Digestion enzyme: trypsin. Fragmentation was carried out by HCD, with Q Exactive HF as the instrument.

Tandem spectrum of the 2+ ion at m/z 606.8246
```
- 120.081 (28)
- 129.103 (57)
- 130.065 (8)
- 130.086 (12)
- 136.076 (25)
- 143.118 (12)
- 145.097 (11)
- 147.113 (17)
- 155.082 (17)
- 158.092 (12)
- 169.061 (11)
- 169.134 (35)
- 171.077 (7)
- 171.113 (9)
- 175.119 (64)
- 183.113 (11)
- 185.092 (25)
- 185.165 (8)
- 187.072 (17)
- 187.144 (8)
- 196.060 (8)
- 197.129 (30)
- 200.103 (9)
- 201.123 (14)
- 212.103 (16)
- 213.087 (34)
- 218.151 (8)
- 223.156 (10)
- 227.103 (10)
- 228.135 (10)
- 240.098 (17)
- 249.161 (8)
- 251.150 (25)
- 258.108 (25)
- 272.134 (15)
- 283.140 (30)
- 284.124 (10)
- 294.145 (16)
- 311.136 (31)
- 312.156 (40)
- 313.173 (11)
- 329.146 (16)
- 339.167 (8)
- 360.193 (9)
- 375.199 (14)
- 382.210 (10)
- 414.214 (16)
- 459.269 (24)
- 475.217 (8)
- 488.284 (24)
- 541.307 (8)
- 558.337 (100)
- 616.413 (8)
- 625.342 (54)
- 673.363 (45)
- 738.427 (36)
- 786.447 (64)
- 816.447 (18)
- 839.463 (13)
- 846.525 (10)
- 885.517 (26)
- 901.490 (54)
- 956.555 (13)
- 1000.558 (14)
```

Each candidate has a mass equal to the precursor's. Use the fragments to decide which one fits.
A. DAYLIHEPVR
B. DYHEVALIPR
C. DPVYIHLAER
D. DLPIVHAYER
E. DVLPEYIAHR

C
Matching the b and y ions to the spectrum gives 2 for A, 1 for B, 11 for C, 1 for D and 1 for E.

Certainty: 99%
Peak assignments: 136.08 is imm(Y); 158.09 is y1-NH3; 175.12 is y1; 185.09 is a2; 213.09 is b2; 294.15 is b3-H2O; 312.16 is b3; 313.17 is y5++; 360.19 is PVY internal; 375.20 is y3; 414.21 is YIH internal; 475.22 is b4; 488.28 is y4; 625.34 is y5; 738.43 is y6; 901.49 is y7; 1000.56 is y8